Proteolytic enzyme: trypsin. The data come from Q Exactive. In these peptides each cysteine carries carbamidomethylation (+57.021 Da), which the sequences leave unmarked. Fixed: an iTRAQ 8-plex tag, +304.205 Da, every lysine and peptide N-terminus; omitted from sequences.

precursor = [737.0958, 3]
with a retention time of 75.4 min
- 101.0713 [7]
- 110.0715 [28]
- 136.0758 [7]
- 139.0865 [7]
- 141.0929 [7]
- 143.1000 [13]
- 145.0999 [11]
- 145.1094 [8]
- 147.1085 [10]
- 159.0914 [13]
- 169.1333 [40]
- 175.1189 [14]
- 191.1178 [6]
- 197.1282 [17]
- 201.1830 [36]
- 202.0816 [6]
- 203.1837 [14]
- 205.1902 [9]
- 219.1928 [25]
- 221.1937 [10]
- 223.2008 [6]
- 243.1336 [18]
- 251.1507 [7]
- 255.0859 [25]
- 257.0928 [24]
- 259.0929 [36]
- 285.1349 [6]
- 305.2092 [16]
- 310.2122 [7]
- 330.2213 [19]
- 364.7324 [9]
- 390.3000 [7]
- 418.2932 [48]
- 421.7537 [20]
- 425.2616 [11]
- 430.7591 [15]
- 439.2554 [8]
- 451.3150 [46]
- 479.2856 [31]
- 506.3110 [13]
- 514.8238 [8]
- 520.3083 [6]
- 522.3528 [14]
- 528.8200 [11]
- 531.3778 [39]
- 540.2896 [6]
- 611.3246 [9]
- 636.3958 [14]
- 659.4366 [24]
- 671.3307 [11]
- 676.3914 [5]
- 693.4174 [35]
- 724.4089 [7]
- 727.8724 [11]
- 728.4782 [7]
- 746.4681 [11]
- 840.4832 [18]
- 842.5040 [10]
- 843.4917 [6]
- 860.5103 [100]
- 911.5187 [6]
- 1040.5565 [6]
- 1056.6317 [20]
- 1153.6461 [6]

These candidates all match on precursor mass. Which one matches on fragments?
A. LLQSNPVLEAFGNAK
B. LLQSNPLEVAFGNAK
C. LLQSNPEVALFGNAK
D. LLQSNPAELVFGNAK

Option A. b and y ions with a match: 14 for A, 11 for B, 10 for C and 10 for D.

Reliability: near certain
Annotation:
ion	m/z
b(5)	860.5103
b(1)	418.2932
y(1)	451.3150
b(2)	531.3778
y(4)	693.4174
b(3)	659.4366
b(7)	1056.6317
y(5)	840.4832
cleaved tag	305.2092
y(2)	522.3528
y(3)	636.3958
b(4)	746.4681
b(5)-H2O	842.5040
int(PVLE)	439.2554
int(PVL)	310.2122
a(1)	390.3000
immonium Q	101.0713
y(7)	1040.5565
b(5)-NH3	843.4917
y(6)	911.5187
y(8)	1153.6461
y(4)-NH3	676.3914